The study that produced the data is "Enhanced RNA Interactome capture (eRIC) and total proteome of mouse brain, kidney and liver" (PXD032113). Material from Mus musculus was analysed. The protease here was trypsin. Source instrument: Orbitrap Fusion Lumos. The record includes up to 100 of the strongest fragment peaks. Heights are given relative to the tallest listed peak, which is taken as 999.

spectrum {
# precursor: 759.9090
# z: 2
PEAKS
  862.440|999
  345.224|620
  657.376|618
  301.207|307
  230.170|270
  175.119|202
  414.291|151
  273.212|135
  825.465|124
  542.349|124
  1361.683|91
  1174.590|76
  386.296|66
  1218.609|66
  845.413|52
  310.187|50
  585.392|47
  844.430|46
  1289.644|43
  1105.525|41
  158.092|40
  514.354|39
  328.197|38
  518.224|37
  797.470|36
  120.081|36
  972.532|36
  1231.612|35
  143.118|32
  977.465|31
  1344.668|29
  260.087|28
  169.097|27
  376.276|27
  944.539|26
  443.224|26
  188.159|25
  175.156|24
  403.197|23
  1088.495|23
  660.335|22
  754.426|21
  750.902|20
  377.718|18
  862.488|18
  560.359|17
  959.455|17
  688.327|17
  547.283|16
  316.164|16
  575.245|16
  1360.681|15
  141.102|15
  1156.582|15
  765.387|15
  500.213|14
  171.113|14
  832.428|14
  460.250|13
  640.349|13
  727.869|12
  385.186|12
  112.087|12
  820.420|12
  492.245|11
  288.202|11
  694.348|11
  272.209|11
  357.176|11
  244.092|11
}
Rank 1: (tmt)-AIQDPAFSDGIR
Match probability: 0.99
Next best: none close
Monoisotopic mass: 1517.8041 Da; Precursor error: -0.4 ppm; Share of listed intensity explained: 90%; Bond coverage: 11 of 11; Protein's organism: Mus musculus; Residues whose order the peaks leave open: none
Peak annotations: 112.087 Imm-R-NH3; 120.081 Imm-F; 141.102 int. PA-CO; 143.118 int. GI-CO; 158.092 y1-NH3+; 169.097 int. PA; 171.113 int. GI; 175.119 y1+; 230.170 cleaved tag; 244.092 int. QD; 260.087 int. SDG; 273.212 a1+; 288.202 y2+; 301.207 b1+; 316.164 int. PAF; 328.197 y3-NH3+; 345.224 y3+; 357.176 int. IQD; 386.296 a2+; 403.197 int. PAFS; 414.291 b2+; 443.224 y4-NH3+; 460.250 y4+; 514.354 a3+; 518.224 int. PAFSD; 542.349 b3+; 547.283 y5+; 575.245 int. PAFSDG; 640.349 b4-NH3+; 657.376 b4+; 694.348 y6+; 750.902 p-H2O++; 754.426 b5+; 765.387 y7+; 797.470 a6+; 825.465 b6+; 844.430 y8-H2O+; 845.413 y8-NH3+; 862.440 y8+; 944.539 a7+; 959.455 y9-H2O+; 972.532 b7+; 977.465 y9+; 1088.495 y10-NH3+; 1105.525 y10+; 1156.582 b9-H2O+; 1174.590 b9+; 1218.609 y11+; 1231.612 b10+